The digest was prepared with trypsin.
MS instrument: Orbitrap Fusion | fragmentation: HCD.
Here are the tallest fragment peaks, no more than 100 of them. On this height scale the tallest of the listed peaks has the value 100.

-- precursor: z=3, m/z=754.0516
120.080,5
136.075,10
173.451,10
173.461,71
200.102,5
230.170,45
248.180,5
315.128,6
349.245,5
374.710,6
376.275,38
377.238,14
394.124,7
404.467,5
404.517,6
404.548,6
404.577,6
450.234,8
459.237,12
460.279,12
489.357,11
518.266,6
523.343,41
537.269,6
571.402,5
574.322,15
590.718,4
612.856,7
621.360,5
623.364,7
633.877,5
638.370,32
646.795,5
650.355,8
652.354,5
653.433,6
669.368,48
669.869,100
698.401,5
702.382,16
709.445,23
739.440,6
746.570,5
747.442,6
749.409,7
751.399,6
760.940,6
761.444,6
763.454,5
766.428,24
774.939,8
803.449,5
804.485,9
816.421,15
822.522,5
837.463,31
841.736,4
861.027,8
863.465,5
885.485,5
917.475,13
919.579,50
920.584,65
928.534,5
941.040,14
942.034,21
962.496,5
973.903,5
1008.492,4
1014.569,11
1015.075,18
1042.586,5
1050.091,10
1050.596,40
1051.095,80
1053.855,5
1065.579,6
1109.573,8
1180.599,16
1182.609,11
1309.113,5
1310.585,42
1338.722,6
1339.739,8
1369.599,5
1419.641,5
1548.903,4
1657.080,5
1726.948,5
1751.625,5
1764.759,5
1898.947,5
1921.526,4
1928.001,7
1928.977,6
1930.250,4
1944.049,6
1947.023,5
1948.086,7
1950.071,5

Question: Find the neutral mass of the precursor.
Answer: Applying (m/z − 1.00728) × 3 yields 2259.133 Da.

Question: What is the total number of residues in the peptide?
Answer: It has 15 residues.

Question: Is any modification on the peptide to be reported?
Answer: Yes, the peptide has a TMT 6/10/11-plex tag on the N-terminus and a TMT 6/10/11-plex tag on K15.

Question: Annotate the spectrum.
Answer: 120.080 is imm F, 136.075 is imm Y, 230.170 is intact tag, 315.128 is int. AQD, 374.710 is y4-H2O++, 376.275 is y1, 394.124 is int. YDD, 460.279 is b2, 523.343 is y2, 574.322 is b3, 638.370 is y3, 702.382 is b4, 749.409 is y4-NH3, 766.428 is y4, 816.421 is b5, 837.463 is y5, 917.475 is b6, 1065.579 is y7, 1180.599 is y8, 1310.585 is b9

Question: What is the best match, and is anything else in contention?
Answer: [TMT6plex]-MVNQNTYDDIAQDFK[TMT6plex], probability 99%

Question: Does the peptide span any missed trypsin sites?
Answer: None present.

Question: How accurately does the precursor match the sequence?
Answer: m/z (calc) = 754.0489; error = +3.6 ppm.

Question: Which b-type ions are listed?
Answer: b2, b3, b4, b5, b6 and b9.

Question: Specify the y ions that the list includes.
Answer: y1, y2, y3, y4, y5, y7 and y8.